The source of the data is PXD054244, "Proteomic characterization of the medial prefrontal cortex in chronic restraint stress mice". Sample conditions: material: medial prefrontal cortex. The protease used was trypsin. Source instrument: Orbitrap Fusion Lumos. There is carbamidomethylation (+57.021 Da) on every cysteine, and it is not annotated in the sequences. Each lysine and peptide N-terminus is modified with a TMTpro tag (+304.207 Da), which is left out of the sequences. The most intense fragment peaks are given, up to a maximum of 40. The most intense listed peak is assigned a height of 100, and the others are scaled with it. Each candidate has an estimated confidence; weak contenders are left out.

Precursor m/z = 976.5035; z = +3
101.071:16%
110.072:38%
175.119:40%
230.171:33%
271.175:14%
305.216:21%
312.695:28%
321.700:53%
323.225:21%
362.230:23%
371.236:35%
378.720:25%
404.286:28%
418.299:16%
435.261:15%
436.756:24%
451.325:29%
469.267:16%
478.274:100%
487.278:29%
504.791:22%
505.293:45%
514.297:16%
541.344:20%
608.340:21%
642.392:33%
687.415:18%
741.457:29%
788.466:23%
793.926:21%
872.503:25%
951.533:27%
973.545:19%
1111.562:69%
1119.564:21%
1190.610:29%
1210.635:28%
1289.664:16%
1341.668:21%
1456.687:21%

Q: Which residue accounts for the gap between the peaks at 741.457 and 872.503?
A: Gap: 131.046 | Match: methionine (M) | Residue mass: 131.040

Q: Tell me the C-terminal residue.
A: Arginine (R).

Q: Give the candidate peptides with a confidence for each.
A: VHTVMTLEQQDMVCYTAQTLVR (very strong, 99%)

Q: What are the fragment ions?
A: immonium Q = 101.071; immonium H = 110.072; y1 = 175.119; b2^2 = 271.175; tag ion = 305.216; b3-18^2 = 312.695; b3^2 = 321.700; b4-18^2 = 362.230; b4^2 = 371.236; b1 = 404.286; b5^2 = 436.756; b6-18^2 = 478.274; b6^2 = 487.278; b2 = 541.344; b8^2 = 608.340; b3 = 642.392; y6 = 687.415; b4 = 741.457; y7 = 788.466; b11^2 = 793.926; b5 = 872.503; y8 = 951.533; b6 = 973.545; y9 = 1111.562; y10 = 1210.635; y11 = 1341.668; y12 = 1456.687

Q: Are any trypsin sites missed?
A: It has none.

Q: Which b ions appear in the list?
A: b1, b2, b3, b4, b5, b6, b8 and b11.